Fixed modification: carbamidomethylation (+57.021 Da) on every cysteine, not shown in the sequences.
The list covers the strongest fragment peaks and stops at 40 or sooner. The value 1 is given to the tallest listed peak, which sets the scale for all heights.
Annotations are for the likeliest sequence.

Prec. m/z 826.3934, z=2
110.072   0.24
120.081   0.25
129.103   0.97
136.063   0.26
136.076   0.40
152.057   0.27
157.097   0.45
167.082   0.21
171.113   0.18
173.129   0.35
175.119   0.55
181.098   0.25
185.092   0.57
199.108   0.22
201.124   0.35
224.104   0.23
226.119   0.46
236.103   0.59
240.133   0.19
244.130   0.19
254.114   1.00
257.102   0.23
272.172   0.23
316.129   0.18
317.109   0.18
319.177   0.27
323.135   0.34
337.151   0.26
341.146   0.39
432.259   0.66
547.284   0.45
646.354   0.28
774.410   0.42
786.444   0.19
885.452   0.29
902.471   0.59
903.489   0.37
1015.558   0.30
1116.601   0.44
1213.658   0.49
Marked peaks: {"175.119": "y1 +R", "319.177": "y3 +SG", "432.259": "y4 +L", "547.284": "y5 +D", "646.354": "y6 +V", "774.410": "y7 +Q", "902.471": "y8 +Q", "1015.558": "y9 +I", "1116.601": "y10 +T", "1213.658": "y11 +P", "185.092": "b2 +SP", "885.452": "y8-NH3", "167.082": "b2-H2O", "254.114": "b3-H3PO4", "341.146": "b4-H3PO4", "157.097": "a2", "171.113": "internal PT-CO", "173.129": "internal LS-CO", "181.098": "internal PT-H2O", "199.108": "internal PT", "201.124": "internal LS"}
Candidate sequences:
* SPS(ph)SPTIQQVDLSGR	very weak
* SPSS(ph)PTIQQVDLSGR	very weak
* S(ph)PSSPTIQQVDLSGR	very weak
Same sequence; the site is what is uncertain.
From protein: Helicase-like protein (NCU09097, Q7SFQ3); Protein positions: 717-731; Species: Neurospora crassa; Precursor neutral mass: 1650.772 Da

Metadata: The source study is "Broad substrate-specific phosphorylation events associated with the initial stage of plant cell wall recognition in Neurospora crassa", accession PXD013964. Taxon: Neurospora crassa. Peptides were generated by digestion with trypsin. The instrument was Q Exactive.